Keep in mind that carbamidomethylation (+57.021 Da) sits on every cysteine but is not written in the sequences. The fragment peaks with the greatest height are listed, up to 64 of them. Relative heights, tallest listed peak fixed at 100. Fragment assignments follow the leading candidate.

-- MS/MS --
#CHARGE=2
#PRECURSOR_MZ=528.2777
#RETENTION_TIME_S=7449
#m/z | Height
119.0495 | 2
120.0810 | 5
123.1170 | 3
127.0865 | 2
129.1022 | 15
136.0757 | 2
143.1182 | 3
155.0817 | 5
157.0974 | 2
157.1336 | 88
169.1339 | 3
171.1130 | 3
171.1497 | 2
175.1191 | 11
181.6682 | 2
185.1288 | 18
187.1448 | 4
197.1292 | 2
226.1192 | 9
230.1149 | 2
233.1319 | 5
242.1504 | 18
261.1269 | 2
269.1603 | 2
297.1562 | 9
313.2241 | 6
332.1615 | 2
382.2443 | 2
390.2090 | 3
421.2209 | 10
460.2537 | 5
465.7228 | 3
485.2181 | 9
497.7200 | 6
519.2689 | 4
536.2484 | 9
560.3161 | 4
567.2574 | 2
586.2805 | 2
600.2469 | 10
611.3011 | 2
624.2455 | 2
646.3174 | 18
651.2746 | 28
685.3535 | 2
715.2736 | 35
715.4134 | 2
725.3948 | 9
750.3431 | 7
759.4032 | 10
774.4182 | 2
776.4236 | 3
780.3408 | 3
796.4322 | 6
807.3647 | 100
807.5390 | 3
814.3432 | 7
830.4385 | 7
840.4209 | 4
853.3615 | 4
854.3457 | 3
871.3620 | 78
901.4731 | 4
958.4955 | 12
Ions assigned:
m/z 175.12: y1
m/z 460.25: y4
m/z 646.32: y6
m/z 759.40: y7
m/z 830.44: y8
m/z 901.47: y9
m/z 958.50: y10
m/z 155.08: b2
m/z 226.12: b3
m/z 297.16: b4
m/z 127.09: a2
m/z 269.16: a4
m/z 519.27: parent-H2O++
Best candidate: PGAALGEAVDR
Match probability: 0.90
Modifications: none
Formula: C44H74N14O16
Calculated monoisotopic mass: 1054.5407 Da
Intensity explained: 15%
Bond coverage: 7 of 10
Source protein: Salicylate synthase (mbtI, P9WFX1)
Residues: 88-98
Observed mass: 1054.541 Da
Residues whose order the peaks leave open: G6-E7, A8-D10

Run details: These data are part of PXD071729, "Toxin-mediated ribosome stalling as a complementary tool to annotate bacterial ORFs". This sample is of Mycobacterium tuberculosis H37Rv origin. Digestion was done with trypsin. Instrument used: Orbitrap Eclipse.